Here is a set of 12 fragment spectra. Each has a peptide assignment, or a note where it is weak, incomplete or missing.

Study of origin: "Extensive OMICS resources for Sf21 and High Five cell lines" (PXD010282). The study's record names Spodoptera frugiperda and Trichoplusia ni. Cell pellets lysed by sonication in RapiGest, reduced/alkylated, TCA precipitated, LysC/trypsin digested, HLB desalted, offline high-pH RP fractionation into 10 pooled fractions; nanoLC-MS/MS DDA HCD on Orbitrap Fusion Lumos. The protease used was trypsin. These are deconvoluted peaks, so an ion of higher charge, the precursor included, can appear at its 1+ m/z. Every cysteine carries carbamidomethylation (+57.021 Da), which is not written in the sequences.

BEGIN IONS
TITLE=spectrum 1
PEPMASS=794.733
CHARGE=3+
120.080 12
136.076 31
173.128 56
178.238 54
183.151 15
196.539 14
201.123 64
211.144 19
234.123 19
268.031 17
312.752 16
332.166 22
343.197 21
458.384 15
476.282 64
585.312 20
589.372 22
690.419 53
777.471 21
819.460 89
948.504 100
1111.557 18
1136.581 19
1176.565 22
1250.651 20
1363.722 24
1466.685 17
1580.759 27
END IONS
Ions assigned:
476.282 → y4
589.372 → y5 +L
690.419 → y6 +T
819.460 → y7 +E
948.504 → y8 +E
1111.557 → y9 +Y
201.123 → b2 +TV
332.166 → b3 +M
585.312 → b6-H2O
173.128 → a2
136.076 → Y immonium
Likeliest peptide: TVMVATISPAADNYEETLSTLR (confidence 0.90)
Elemental formula: C102H168N26O37S

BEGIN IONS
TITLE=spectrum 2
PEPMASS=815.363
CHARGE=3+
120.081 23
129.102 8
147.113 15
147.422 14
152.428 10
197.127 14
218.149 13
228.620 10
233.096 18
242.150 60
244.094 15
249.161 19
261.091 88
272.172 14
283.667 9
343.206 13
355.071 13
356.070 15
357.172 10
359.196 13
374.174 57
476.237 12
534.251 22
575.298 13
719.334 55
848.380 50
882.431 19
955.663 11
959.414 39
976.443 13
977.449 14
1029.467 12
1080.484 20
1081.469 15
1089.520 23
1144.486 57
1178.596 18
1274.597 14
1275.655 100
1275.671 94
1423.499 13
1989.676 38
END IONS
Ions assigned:
147.113 → y1 +K
218.149 → y2 +A
534.251 → y5 +SDN
719.334 → y7 +GQ
848.380 → y8 +E
976.443 → y9 +Q
1089.520 → y10 +L
129.102 → y1-H2O
959.414 → y9-NH3
249.161 → a2
120.081 → F immonium
977.449 → y9 M+1
Likeliest peptide: LYEEDDQSEFVLQEGQSDNAK (confidence 0.90)
Elemental formula: C103H154N26O43 | Organism: Trichoplusia ni

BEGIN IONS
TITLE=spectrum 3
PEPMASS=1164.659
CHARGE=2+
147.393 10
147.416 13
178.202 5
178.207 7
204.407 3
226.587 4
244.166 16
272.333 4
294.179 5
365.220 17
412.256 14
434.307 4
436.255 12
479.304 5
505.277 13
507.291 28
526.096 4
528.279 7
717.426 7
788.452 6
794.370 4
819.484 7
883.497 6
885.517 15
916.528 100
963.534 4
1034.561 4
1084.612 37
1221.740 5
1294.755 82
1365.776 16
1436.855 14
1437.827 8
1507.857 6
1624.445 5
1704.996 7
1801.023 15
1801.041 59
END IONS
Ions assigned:
244.166 → y2 +PK
412.256 → y4 +PA
819.484 → y9
916.528 → y10 +P
1084.612 → y12 +PA
1294.755 → y14 +PL
1365.776 → y15 +A
1507.857 → y17 +AA
1801.041 → y20 +PPV
528.279 → b6
963.534 → b11
1034.561 → b12 +A
294.179 → internal PPV
365.220 → internal PPVA
436.255 → internal PPVAA
505.277 → internal PPPAAA
507.291 → internal PPVAAA
Likeliest peptide: LAASGQPPVAAAPLPAPPPAAAPAPK (confidence 0.90)
Elemental formula: C108H174N28O29 | Organism: Trichoplusia ni

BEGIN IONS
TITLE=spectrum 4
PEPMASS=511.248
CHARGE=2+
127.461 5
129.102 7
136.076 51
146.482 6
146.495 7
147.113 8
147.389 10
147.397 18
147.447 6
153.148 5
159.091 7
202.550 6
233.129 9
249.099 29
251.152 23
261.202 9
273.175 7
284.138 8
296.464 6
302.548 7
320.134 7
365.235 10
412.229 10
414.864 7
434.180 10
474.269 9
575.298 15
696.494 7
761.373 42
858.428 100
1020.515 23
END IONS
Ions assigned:
147.113 → y1 +K
412.229 → y3 +HQ
575.298 → y4 +Y
761.373 → y5 +W
858.428 → y6 +P
129.102 → y1-H2O
233.129 → a2
284.138 → internal PW
136.076 → Y immonium
159.091 → W immonium
Likeliest peptide: YPWYHQK (confidence 0.99)
Elemental formula: C51H64N12O11

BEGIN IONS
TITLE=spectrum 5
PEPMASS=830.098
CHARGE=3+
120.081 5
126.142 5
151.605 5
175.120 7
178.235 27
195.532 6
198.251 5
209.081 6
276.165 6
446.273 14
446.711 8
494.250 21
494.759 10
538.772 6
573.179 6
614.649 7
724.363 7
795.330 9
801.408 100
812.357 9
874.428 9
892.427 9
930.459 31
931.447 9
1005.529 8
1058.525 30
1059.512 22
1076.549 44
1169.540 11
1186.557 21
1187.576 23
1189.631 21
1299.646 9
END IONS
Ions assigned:
175.120 → y1 +R
276.165 → y2 +T
446.273 → y4 +GI
801.408 → y7 +PEE
930.459 → y8 +E
1058.525 → y9 +Q
1186.557 → y10 +Q
1299.646 → y11 +L
892.427 → b9
446.711 → b9 2+
1005.529 → b10 +L
1076.549 → b11 +A
538.772 → b11 2+
1189.631 → b12 +L
1169.540 → y10-NH3
874.428 → b9-H2O
494.250 → b10-H2O 2+
1059.512 → b11-NH3
Likeliest peptide: HNLPSQGGTLALLQQEPEEGITR (confidence 0.99)
Elemental formula: C106H174N32O37 | Organism: Trichoplusia ni

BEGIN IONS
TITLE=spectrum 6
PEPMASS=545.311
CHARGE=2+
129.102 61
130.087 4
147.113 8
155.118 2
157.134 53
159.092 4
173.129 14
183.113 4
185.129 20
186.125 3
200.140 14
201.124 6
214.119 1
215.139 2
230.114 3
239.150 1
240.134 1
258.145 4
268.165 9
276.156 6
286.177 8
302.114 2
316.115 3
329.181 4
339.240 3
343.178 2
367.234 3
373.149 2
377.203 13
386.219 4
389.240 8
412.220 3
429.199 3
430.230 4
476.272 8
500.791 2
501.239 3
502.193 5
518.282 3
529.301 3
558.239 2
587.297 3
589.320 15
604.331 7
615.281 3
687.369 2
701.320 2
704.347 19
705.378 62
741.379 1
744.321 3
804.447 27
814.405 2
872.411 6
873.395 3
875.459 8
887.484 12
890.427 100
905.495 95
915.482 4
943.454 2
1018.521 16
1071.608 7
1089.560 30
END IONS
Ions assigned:
147.113 → y1 +K
276.156 → y2 +E
377.203 → y3 +T
476.272 → y4 +V
604.331 → y5 +Q
705.378 → y6 +T
804.447 → y7 +V
905.495 → y8 +T
185.129 → b2 +AI
286.177 → b3 +T
129.102 → y1-H2O
130.087 → y1-NH3
258.145 → y2-H2O
687.369 → y6-H2O
887.484 → y8-H2O
500.791 → y9-H2O 2+
268.165 → b3-H2O
367.234 → b4-H2O
157.134 → a2
173.129 → internal TV-CO
183.113 → internal TV-H2O
201.124 → internal TV
215.139 → internal IT
230.114 → internal TQ
329.181 → internal VTQ
430.230 → internal TVTQ
Likeliest peptide: AITVTQVTEK (confidence 0.99)
Elemental formula: C47H84N12O17 | Organism: Trichoplusia ni

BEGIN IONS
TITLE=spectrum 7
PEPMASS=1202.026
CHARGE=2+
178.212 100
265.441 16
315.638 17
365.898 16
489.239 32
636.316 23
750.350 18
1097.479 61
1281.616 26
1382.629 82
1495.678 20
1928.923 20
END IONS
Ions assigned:
489.239 → y5
750.350 → y7 +NF
1382.629 → y13
Likeliest peptide: MDSAATEDSITALDTMNFGGNNK (confidence 0.60)

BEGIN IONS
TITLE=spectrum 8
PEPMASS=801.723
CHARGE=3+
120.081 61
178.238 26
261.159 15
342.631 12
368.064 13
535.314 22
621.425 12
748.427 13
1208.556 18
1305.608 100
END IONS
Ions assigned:
535.314 → y5
748.427 → y7 +NV
1208.556 → y11
1305.608 → y12 +P
261.159 → internal IF
120.081 → F immonium
Likeliest peptide: STFTTSIFAAAPDDETNVSLTSK (confidence 0.60)

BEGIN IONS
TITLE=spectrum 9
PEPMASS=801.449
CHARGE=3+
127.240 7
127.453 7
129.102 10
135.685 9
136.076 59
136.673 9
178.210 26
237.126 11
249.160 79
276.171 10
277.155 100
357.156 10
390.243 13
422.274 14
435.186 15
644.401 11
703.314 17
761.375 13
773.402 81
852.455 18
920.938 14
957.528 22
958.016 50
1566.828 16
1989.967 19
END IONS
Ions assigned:
422.274 → y3 +FKK
1566.828 → y14
852.455 → y15 2+ +H
957.528 → y17 2+ +PL
277.155 → b2 +YL
390.243 → b3 +L
129.102 → y1-H2O
249.160 → a2
276.171 → internal FK
136.076 → Y immonium
Likeliest peptide: YLLVPLHSTLSSEEQALVFKK (confidence 0.90)
Elemental formula: C112H180N26O32 | Organism: Trichoplusia ni

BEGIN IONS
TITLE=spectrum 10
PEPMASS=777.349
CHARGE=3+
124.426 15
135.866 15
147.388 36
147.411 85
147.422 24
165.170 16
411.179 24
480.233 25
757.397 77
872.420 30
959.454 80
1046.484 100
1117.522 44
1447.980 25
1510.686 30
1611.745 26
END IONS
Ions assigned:
757.397 → y7
872.420 → y8 +D
959.454 → y9 +S
480.233 → y9 2+
1046.484 → y10 +S
1117.522 → y11 +A
Likeliest peptide: ENLEHLGGM[Oxidation]SEASSDGTTHSVR (confidence 0.60)

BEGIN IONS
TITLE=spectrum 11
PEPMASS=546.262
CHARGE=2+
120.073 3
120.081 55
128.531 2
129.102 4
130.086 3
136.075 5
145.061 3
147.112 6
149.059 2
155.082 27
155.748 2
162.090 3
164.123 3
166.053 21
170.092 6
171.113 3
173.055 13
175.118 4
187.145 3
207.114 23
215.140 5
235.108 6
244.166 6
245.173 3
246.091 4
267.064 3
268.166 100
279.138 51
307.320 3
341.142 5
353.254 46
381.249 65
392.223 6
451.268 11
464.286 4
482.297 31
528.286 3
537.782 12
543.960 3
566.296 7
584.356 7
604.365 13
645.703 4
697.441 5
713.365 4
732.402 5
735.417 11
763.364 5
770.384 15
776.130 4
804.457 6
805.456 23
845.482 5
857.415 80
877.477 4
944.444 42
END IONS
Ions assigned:
175.118 → y1 +R
451.268 → y3 +YI
566.296 → y4 +D
713.365 → y5 +F
770.384 → y6 +G
857.415 → y7 +S
944.444 → y8 +S
235.108 → b2 +FS
207.114 → a2
120.081 → F immonium
136.075 → Y immonium
Likeliest peptide: FSSGFDYIR (confidence 0.99)
Elemental formula: C51H70N12O15

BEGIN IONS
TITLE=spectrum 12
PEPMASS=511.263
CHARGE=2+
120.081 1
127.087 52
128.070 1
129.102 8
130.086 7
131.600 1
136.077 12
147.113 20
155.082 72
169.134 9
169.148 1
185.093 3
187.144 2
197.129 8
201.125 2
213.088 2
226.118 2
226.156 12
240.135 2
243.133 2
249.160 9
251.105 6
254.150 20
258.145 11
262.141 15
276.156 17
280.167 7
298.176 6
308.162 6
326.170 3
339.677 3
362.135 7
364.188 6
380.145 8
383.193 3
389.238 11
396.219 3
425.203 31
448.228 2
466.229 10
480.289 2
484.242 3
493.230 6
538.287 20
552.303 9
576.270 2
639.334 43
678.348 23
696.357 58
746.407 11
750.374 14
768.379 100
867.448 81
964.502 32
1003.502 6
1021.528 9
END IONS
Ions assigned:
147.113 → y1 +K
276.156 → y2 +E
389.238 → y3 +I
552.303 → y4 +Y
639.334 → y5 +S
768.379 → y6 +E
867.448 → y7 +V
964.502 → y8 +P
155.082 → b2 +GP
254.150 → b3 +V
383.193 → b4 +E
129.102 → y1-H2O
130.086 → y1-NH3
258.145 → y2-H2O
750.374 → y6-H2O
127.087 → a2
226.156 → a3
1021.528 → prec
169.134 → internal PV-CO
197.129 → internal PV
243.133 → internal IE
251.105 → internal SY
308.162 → internal PVE-H2O
326.170 → internal PVE
362.135 → internal ESY-H2O
364.188 → internal SYI
380.145 → internal ESY
493.230 → internal ESYI
576.270 → internal PVESY
136.077 → Y immonium
Likeliest peptide: GPVESYIEK (confidence 0.99)
Elemental formula: C46H72N10O16